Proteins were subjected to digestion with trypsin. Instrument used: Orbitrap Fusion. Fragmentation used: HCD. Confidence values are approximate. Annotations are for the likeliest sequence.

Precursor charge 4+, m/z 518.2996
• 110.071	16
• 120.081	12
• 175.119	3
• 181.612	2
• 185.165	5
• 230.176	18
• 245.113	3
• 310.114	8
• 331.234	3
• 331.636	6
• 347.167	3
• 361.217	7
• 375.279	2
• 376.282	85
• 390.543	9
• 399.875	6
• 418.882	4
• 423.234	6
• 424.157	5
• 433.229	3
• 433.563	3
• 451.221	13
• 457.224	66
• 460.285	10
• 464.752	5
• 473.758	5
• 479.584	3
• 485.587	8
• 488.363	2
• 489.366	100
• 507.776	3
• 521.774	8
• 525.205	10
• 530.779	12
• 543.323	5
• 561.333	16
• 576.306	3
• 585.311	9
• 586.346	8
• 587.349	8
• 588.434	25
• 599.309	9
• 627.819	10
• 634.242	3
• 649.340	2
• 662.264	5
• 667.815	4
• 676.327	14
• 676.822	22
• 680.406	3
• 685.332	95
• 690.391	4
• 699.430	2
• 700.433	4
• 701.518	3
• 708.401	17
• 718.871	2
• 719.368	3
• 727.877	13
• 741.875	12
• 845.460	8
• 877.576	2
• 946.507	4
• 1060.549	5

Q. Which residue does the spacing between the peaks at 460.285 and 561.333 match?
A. Delta = 101.048; match: threonine (T) (residue mass 101.048).

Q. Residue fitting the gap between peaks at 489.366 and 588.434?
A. Measured gap 99.068 versus residue mass 99.068: a match to valine (V).

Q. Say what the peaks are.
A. [(376.28, "y1 +K[TMT6plex]"), (489.37, "y2 +I"), (588.43, "y3 +V"), (701.52, "y4 +I"), (361.22, "b1 +[TMT6plex]-M"), (460.29, "b2 +V"), (561.33, "b3 +T"), (708.40, "b4 +F"), (845.46, "b5 +H"), (423.23, "b5^2"), (946.51, "b6 +T"), (473.76, "b6^2"), (1060.55, "b7 +N"), (530.78, "b7^2"), (599.31, "b8^2 +H"), (399.88, "b8^3"), (627.82, "b9^2 +G"), (418.88, "b9^3"), (685.33, "b10^2 +D"), (457.22, "b10^3"), (741.88, "b11^2 +I"), (543.32, "b3-H2O"), (690.39, "b4-H2O"), (464.75, "b6-H2O^2"), (521.77, "b7-H2O^2"), (676.33, "b10-H2O^2"), (676.82, "b10-NH3^2"), (680.41, "a4"), (310.11, "internal-HGD"), (424.16, "internal-NHGD"), (110.07, "imm. H"), (120.08, "imm. F")]

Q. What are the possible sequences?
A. [TMT6plex]-MVTFHTNHGDIVIK[TMT6plex] (confidence 99%)

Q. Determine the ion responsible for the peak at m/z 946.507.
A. It is b6 at m/z 946.507: the first 6 residues (MVTFHT), charge 1+.

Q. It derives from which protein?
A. Peptidyl-prolyl cis-trans isomerase B (ppiB, P23869), residues 1 to 14.

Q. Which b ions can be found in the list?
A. b1, b2, b3, b4, b5, b6, b7, b8, b9, b10 and b11.

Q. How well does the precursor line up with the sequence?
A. The error is +9.4 ppm, given a calculated m/z of 518.2947.